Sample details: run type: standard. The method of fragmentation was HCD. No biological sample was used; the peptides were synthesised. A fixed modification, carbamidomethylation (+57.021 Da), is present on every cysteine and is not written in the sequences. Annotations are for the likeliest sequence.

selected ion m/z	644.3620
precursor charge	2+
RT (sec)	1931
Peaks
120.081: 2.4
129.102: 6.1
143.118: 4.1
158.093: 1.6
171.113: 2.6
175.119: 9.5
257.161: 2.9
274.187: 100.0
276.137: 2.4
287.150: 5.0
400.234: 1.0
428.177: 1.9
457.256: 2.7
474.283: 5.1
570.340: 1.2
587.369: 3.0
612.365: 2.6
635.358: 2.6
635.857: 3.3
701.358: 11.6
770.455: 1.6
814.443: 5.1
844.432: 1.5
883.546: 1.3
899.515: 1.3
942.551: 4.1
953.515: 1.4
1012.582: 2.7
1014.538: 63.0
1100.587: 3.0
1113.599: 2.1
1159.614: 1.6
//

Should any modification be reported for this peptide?
None to report.

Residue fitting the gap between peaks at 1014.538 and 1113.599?
Gap of 99.061 observed, consistent with residue mass 99.068 for valine (V).

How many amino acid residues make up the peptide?
Peptide length = 11 residues.

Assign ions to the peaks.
{"175.119": "y1", "274.187": "y2", "701.358": "y6", "814.443": "y7", "171.113": "b2", "474.283": "b4", "587.369": "b5", "899.515": "b8", "1014.538": "b9", "1113.599": "b10", "158.093": "y1-NH3", "257.161": "y2-NH3", "953.515": "y8-NH3", "1100.587": "y9-NH3", "457.256": "b4-NH3", "570.340": "b5-NH3", "143.118": "a2", "635.358": "precursor-H2O 2+", "428.177": "internal PSQD", "120.081": "immonium F", "635.857": "precursor-H2O 2+ M+1"}

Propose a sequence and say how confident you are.
AVFRLPSQDVR (0.99)

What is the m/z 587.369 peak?
m/z 587.369 is identified as b5, representing the first 5 residues (AVFRL), charge 1+.